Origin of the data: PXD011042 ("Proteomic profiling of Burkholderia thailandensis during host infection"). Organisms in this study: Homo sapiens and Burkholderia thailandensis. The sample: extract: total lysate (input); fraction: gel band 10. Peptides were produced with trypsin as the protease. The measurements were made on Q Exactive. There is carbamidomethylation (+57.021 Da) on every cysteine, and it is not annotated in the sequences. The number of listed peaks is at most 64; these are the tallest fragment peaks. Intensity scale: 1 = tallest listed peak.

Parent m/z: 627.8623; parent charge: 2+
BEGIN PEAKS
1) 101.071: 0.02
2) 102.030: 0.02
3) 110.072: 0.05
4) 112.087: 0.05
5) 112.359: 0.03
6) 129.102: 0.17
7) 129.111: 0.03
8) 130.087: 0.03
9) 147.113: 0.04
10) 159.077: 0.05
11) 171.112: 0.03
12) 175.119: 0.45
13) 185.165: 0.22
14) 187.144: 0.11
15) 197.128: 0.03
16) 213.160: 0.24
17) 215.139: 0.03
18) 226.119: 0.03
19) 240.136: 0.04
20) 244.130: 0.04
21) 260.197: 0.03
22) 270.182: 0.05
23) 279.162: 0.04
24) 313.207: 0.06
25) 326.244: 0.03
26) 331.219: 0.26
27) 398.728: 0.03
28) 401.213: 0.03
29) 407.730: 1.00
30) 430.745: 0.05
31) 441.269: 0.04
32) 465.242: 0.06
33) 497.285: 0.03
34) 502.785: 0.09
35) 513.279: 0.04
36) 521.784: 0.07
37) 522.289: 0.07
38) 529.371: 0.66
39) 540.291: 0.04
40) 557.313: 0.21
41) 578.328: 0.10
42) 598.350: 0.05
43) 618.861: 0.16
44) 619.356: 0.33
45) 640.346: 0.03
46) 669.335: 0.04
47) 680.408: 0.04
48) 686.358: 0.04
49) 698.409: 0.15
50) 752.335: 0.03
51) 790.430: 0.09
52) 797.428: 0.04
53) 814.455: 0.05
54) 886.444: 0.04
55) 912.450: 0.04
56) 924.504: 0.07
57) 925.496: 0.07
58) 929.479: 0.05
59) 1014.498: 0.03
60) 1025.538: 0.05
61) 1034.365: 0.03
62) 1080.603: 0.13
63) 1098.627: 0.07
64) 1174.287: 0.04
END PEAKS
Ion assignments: {"175.12": "y(1) +R", "331.22": "y(2) +R", "557.31": "y(4) +PE", "686.36": "y(5) +E", "814.46": "y(6) +K", "407.73": "y(6)^2", "929.48": "y(7) +D", "465.24": "y(7)^2", "521.78": "y(8)^2 +I", "578.33": "y(9)^2 +L", "213.16": "b(2) +VL", "326.24": "b(3) +I", "441.27": "b(4) +D", "698.41": "b(6) +KE", "924.50": "b(8) +PE", "1080.60": "b(9) +R", "313.21": "y(2)-H2O", "540.29": "y(4)-NH3", "669.34": "y(5)-NH3", "797.43": "y(6)-NH3", "398.73": "y(6)-H2O^2", "912.45": "y(7)-NH3", "1025.54": "y(8)-NH3", "185.17": "a(2)", "618.86": "p-H2O^2", "244.13": "internal DK", "112.09": "R-NH3 immonium", "522.29": "y(8)^2+i"}
Best match: VLIDKEPERR - 99%
Calculated monoisotopic mass: 1253.7092 Da | Mass error: +0.7 ppm | Share of listed intensity explained: 60% | Backbone bonds with an ion: 8 of 9 | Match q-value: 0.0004 | Source protein: Glutaredoxin (grxC, A0AAW9D374) | Residues: 33-42 | Organism: Burkholderia thailandensis | Stretches of unproven order: P7-E8